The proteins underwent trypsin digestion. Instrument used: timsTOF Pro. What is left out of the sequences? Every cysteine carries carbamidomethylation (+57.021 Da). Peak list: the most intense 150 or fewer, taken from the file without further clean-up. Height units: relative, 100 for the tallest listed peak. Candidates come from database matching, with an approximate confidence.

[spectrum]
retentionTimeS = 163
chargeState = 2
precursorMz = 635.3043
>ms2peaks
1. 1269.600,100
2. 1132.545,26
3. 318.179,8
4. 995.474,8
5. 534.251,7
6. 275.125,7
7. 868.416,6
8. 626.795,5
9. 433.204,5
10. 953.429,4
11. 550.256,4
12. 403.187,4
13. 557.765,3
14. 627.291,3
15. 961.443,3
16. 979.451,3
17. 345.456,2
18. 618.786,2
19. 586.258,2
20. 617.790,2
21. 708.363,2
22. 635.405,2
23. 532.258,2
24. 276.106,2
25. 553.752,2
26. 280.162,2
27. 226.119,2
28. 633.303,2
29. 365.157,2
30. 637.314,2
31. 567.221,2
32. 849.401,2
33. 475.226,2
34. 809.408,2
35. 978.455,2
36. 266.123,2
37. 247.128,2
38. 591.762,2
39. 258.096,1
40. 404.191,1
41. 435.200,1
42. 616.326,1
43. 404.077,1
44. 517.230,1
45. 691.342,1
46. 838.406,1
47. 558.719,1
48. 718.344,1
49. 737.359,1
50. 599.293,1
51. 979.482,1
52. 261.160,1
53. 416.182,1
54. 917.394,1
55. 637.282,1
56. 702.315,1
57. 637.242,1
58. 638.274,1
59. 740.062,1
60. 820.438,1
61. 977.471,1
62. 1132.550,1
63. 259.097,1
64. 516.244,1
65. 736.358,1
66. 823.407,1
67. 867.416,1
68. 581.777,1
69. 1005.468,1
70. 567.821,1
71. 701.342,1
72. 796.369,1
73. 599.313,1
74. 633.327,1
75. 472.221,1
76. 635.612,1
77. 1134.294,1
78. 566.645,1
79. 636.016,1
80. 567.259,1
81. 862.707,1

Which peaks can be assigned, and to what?
261.160 (y2), 318.179 (y3), 433.204 (y4), 534.251 (y5), 633.327 (y6), 796.369 (y7), 867.416 (y8), 995.474 (y9), 1132.545 (y10), 275.125 (b2), 403.187 (b3), 637.282 (b5), 736.358 (b6), 416.182 (y4-17), 516.244 (y5-18), 517.230 (y5-17), 849.401 (y8-18), 977.471 (y9-18), 978.455 (y9-17), 557.765 (y10-18(2+)), 718.344 (b6-18), 247.128 (a2), 708.363 (a6), 626.795 (parent-17(2+)), 1269.600 (parent), 404.191 (b3 M+1), 627.291 (parent-17(2+) M+1)

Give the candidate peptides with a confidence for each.
* HHQAYVTN(deam)GNK | confident

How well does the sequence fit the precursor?
Error +3.3 ppm vs. calculated m/z 635.3022.

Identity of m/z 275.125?
The ion observed at m/z 275.125 is b2. It represents the first 2 residues (HH), charge 1+.